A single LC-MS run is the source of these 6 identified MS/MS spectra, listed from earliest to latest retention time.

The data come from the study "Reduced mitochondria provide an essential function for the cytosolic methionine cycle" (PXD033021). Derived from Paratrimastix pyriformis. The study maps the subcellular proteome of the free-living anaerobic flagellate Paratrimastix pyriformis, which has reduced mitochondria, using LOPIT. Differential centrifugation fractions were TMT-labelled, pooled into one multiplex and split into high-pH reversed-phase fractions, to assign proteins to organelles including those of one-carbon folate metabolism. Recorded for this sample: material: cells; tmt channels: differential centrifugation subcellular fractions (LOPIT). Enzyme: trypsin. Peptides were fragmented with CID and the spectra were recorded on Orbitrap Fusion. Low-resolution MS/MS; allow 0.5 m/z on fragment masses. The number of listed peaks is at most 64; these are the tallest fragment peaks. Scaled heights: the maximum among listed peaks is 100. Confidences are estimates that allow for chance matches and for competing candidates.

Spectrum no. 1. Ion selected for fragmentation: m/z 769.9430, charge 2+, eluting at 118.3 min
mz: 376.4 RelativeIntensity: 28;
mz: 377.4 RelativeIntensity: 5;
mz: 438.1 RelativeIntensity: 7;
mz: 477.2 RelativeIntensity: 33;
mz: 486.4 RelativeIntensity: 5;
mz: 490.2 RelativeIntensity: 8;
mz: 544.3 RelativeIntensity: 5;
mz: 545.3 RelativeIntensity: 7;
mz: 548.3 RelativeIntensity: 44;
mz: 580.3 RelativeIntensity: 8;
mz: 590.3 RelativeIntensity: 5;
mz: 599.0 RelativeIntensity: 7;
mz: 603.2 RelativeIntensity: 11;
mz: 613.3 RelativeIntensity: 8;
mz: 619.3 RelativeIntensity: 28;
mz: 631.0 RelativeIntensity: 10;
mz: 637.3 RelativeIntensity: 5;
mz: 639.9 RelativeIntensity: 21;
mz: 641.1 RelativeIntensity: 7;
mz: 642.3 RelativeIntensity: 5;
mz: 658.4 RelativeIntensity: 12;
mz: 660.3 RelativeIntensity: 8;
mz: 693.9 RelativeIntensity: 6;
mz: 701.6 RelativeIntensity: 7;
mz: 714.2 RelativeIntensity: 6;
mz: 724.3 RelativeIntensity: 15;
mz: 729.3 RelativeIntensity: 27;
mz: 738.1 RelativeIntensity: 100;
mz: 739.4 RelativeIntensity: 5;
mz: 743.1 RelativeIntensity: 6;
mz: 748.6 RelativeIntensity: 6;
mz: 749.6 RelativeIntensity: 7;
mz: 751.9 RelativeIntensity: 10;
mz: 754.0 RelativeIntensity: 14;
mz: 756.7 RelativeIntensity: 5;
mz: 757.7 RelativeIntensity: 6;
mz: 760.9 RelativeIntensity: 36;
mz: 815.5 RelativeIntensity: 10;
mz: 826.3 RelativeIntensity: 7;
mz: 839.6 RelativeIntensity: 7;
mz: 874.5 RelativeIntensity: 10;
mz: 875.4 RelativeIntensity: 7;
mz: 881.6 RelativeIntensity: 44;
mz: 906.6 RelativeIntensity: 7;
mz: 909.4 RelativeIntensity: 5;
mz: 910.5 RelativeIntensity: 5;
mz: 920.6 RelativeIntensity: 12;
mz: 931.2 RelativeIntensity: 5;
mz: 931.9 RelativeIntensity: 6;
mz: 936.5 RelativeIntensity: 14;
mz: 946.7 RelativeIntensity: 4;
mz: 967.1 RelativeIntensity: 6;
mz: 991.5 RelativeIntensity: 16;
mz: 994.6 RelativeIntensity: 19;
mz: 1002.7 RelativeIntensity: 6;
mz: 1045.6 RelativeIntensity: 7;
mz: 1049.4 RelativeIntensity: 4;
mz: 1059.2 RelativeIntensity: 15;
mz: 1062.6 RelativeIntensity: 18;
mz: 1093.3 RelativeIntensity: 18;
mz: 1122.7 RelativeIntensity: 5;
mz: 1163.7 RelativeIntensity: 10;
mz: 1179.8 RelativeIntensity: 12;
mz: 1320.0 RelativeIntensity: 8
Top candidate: LFVGQLDFAATK[+229.1629]
Certainty: almost certain
Also possible: n/a
Modified residues: a TMT 6/10/11-plex tag on K12 | Calculated monoisotopic mass: 1537.8707 Da | Intensity explained: 46%
Ions assigned:
y1	376.4
y1 13C	377.4
y2	477.2
b5	545.3
y3	548.3
y4	619.3
y10-18^2	631.0
y10^2	639.9
b6	658.4
y5-18	748.6
precursor-18^2	760.9
y6	881.6
b8	920.6
b9	991.5
y7	994.6
b10-17	1045.6
b10	1062.6
y8	1122.7
b11	1163.7
y9	1179.8

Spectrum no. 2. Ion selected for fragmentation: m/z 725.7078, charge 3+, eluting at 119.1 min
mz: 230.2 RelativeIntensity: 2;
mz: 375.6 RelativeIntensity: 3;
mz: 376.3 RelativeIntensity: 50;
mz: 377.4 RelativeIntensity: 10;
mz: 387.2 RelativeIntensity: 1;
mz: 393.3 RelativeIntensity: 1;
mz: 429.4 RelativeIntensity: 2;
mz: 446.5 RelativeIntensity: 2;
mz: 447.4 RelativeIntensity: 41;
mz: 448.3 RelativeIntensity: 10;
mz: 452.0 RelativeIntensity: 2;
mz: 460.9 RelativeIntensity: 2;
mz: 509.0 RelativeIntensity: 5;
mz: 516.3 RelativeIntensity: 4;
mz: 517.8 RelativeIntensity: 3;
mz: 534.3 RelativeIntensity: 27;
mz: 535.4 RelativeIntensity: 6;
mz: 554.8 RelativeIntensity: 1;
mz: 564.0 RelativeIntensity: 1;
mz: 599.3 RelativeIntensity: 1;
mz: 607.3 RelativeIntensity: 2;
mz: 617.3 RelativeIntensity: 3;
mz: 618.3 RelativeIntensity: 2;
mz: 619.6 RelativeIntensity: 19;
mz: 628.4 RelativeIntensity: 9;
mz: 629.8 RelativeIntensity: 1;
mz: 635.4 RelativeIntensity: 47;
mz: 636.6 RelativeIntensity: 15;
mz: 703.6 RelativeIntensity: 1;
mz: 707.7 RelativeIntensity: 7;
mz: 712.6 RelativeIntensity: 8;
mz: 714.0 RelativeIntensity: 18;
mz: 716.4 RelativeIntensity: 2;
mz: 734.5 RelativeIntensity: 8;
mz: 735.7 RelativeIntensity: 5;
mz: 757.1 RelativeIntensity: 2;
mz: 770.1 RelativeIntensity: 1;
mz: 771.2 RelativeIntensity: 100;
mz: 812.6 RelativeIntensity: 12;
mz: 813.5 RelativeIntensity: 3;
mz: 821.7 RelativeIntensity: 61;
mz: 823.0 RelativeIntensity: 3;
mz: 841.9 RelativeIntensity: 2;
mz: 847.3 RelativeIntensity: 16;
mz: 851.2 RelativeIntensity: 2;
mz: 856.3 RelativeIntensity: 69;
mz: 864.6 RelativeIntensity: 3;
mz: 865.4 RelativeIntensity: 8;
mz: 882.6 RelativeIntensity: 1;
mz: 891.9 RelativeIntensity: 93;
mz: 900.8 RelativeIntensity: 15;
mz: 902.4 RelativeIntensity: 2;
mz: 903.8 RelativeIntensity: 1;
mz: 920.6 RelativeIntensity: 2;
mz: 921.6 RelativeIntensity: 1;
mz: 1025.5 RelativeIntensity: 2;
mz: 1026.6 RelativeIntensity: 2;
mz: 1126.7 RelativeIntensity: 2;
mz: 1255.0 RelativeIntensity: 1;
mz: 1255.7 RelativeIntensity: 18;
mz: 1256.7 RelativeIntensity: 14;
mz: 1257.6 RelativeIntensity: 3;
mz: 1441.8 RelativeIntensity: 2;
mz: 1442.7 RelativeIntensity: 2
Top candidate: [+229.1629]-YTIQ[+0.9840]EC[+57.0215]TEWVTSAK[+229.1629]
Certainty: highly likely
Also possible: n/a
Modified residues: a TMT 6/10/11-plex tag on the N-terminus, deamidation on Q4, carbamidomethylation on C6 and a TMT 6/10/11-plex tag on K14 | Calculated monoisotopic mass: 2174.0971 Da | Intensity explained: 86%
Ions assigned:
y1	376.3
y1 13C	377.4
y2	447.4
y2 13C	448.3
y6^2	460.9
y3	534.3
y3 13C	535.4
y4-18	617.3
y4-18 13C	618.3
b8-18^2	619.6
b8^2	628.4
y4	635.4
y4 13C	636.6
b9-18^2	712.6
y5-18	716.4
y5	734.5
y5 13C	735.7
b10^2	771.2
b11-18^2	812.6
b11^2	821.7
b12-18^2	856.3
b5	865.4
y13^2	891.9
b13^2	900.8
y6	920.6
y6 13C	921.6
b7	1126.7
b8	1255.7
b8 13C	1256.7
b9	1441.8

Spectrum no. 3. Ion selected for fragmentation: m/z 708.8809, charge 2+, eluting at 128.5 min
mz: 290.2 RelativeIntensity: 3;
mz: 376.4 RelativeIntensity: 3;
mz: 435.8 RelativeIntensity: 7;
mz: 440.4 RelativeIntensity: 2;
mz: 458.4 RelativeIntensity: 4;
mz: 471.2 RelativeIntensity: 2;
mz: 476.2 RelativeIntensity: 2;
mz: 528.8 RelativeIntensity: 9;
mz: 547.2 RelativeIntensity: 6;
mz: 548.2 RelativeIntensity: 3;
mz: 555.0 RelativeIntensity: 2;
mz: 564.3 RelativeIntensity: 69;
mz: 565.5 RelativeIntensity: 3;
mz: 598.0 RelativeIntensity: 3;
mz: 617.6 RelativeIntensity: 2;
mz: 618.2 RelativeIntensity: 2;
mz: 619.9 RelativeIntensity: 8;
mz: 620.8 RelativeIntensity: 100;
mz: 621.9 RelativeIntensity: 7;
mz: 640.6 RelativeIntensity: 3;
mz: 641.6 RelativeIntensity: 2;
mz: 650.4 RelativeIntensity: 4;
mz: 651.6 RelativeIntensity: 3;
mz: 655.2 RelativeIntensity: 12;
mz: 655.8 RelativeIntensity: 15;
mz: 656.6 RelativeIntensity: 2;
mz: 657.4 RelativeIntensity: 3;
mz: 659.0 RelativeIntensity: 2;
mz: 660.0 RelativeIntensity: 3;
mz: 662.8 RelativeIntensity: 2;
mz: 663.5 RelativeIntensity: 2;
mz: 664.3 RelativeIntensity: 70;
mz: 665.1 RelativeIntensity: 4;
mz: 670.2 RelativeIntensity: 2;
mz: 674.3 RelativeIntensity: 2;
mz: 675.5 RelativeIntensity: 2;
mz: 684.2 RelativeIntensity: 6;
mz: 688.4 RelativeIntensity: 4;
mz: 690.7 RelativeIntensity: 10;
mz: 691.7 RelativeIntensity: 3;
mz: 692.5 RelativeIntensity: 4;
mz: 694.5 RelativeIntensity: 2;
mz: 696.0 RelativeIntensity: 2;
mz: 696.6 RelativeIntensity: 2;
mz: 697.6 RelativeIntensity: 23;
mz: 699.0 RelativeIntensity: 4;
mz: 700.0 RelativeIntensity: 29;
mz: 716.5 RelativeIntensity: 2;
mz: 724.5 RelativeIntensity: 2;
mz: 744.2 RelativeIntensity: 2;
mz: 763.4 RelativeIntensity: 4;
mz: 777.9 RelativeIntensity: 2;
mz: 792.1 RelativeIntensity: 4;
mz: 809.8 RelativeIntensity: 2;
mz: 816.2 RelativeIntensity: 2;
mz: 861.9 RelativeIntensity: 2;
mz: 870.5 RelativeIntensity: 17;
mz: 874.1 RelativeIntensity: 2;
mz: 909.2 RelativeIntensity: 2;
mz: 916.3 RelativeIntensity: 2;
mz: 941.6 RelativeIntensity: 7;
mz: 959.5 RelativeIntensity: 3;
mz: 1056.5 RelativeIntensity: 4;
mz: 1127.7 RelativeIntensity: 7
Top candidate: [+229.1629]-DLNQGIADALSA
Certainty: highly likely
Also possible: n/a
Modified residues: a TMT 6/10/11-plex tag on the N-terminus | Calculated monoisotopic mass: 1415.7459 Da | Intensity explained: 14% | Specificity: one end was not made by the enzyme
Ions assigned:
y3	290.2
y5	476.2
y6	547.2
y6 13C	548.2
precursor-18^2	700.0
b6	870.5
y10	959.5
b8	1056.5
b9	1127.7

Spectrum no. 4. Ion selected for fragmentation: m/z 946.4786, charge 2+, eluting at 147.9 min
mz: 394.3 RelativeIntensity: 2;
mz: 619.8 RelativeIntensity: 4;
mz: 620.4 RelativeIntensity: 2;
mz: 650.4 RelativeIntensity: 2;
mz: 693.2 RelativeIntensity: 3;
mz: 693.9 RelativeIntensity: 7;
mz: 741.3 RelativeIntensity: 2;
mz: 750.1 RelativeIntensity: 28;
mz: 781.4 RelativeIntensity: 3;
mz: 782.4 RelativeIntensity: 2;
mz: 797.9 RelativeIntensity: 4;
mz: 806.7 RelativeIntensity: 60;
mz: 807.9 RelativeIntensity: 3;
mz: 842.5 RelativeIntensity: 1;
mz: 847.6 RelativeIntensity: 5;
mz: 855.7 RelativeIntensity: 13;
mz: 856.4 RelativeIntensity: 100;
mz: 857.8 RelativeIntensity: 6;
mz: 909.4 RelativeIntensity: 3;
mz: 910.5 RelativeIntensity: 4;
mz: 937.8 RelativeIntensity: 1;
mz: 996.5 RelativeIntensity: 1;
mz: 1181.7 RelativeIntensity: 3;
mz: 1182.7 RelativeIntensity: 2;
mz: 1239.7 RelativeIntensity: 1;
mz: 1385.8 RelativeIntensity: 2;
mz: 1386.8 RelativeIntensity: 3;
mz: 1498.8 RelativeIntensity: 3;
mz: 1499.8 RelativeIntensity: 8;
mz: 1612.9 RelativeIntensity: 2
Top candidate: [+229.1629]-EQYMQSGQGFILVY
Certainty: highly likely
Also possible: n/a
Modified residues: a TMT 6/10/11-plex tag on the N-terminus | Calculated monoisotopic mass: 1890.9389 Da | Intensity explained: 19% | Specificity: one end was not made by the enzyme
Ions assigned:
y3	394.3
b3	650.4
b11^2	750.1
b4	781.4
b4 13C	782.4
b5	909.4
b6	996.5
b8	1181.7
b8 13C	1182.7
b10	1385.8
b11	1498.8

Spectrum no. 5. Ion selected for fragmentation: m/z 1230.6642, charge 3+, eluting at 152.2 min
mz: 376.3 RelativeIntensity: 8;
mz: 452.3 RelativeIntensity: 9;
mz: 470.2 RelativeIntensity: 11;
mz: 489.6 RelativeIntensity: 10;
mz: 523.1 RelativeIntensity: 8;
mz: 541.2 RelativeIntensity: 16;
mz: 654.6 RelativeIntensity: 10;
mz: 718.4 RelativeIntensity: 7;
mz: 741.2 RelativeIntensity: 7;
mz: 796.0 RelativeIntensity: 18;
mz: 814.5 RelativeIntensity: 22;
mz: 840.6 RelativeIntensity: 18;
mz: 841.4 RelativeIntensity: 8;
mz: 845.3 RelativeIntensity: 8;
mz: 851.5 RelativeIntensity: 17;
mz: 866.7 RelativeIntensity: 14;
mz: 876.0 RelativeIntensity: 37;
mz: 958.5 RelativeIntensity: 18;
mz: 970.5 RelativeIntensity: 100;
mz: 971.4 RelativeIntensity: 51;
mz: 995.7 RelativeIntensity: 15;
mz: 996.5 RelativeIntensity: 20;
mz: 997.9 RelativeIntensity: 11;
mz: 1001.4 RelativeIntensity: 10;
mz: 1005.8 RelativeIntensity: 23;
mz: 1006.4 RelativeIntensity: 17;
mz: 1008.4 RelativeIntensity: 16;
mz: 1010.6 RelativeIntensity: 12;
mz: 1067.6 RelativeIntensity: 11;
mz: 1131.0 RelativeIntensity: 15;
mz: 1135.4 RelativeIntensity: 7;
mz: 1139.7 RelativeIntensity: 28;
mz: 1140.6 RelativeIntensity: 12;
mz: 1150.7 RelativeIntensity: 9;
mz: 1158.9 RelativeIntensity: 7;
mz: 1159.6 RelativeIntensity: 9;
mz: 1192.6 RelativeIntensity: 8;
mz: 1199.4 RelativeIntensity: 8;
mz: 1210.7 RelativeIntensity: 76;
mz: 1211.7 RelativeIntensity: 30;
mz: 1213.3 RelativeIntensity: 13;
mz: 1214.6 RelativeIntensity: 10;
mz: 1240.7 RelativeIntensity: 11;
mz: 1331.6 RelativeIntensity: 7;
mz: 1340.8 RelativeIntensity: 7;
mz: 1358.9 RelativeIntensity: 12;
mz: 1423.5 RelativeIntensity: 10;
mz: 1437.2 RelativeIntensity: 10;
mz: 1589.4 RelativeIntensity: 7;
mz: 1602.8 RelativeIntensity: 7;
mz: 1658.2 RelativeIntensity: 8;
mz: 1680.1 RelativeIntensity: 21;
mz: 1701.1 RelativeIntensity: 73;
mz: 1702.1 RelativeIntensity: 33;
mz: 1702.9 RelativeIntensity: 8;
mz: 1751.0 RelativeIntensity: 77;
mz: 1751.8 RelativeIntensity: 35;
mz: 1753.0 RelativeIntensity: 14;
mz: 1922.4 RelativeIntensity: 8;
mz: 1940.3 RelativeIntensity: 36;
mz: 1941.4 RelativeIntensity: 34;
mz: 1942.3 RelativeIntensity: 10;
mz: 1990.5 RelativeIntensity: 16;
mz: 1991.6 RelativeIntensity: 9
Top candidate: [+229.1629]-SAPVETPVEAPATEAAPAAPMNEVTALQEVLK[+229.1629]
Certainty: highly likely
Also possible: n/a
Modified residues: a TMT 6/10/11-plex tag on the N-terminus and a TMT 6/10/11-plex tag on K32 | Calculated monoisotopic mass: 3688.9639 Da | Intensity explained: 62% | Specificity: one end was not made by the enzyme
Ions assigned:
y1	376.3
y2	489.6
b11^2	654.6
b6	814.5
b15^2	840.6
b16^2	876.0
y6	958.5
y16^2	970.5
b19^2	995.7
y17^2	1006.4
b8	1010.6
y8	1131.0
b9	1139.7
b9 13C	1140.6
y21^2	1192.6
b10	1210.7
b10 13C	1211.7
y22^2	1240.7
b25^2	1331.6
y10	1358.9
b27^2	1423.5
b31^2	1658.2
b15	1680.1
y13	1701.1
y13 13C	1702.1
b16	1751.0
y16	1940.3
y16 13C	1941.4

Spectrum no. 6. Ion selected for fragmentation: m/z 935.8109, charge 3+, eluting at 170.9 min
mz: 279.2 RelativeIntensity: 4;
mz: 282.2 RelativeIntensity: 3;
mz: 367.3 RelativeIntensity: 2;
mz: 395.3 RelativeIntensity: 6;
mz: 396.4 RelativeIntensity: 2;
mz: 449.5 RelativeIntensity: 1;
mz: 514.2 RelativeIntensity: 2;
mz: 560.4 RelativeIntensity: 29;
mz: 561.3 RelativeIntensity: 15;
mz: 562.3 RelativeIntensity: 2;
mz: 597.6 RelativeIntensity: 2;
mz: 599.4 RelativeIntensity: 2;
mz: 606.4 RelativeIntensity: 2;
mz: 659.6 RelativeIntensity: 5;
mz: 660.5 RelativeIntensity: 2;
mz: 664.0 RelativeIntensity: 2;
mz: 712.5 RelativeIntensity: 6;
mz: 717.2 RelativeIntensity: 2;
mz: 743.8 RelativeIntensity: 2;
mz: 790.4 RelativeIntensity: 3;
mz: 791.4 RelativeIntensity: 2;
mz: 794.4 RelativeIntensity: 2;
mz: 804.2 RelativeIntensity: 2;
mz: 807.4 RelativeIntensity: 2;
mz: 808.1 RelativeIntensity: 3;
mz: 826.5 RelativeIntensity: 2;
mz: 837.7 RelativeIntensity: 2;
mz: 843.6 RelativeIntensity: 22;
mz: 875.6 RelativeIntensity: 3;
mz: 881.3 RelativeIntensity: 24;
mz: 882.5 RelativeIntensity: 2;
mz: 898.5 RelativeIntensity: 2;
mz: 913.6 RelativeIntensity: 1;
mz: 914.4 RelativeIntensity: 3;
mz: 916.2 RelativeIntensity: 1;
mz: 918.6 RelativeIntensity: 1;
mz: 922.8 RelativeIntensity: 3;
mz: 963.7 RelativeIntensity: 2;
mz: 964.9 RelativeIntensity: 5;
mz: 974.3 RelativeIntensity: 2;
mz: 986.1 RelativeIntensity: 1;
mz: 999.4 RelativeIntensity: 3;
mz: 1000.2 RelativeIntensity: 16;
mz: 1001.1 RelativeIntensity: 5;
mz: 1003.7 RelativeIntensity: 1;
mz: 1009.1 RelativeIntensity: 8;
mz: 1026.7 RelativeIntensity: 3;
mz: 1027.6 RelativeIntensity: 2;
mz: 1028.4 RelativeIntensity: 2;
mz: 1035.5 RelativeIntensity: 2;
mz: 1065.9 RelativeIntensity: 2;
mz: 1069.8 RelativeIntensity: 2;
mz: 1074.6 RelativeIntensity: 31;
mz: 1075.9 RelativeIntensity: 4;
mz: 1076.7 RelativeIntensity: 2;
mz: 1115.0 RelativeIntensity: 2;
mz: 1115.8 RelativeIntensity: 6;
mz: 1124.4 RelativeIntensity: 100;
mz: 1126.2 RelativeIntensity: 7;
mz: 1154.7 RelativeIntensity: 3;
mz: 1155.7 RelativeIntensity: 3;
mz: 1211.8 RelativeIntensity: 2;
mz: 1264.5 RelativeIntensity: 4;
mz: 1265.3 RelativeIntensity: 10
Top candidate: [+229.1629]-GAQLINAEQGGGQC[+57.0215]TETAMVPAILF
Certainty: highly likely
Also possible: n/a
Modified residues: a TMT 6/10/11-plex tag on the N-terminus and carbamidomethylation on C14 | Calculated monoisotopic mass: 2804.4040 Da | Intensity explained: 22% | Specificity: one end was not made by the enzyme
Ions assigned:
y2	279.2
y5	560.4
y6	659.6
y6 13C	660.5
b5	712.5
y7	790.4
y7 13C	791.4
b14^2	807.4
b6	826.5
y8-18	843.6
b8	1026.7
b8 13C	1027.6
b9	1154.7
b9 13C	1155.7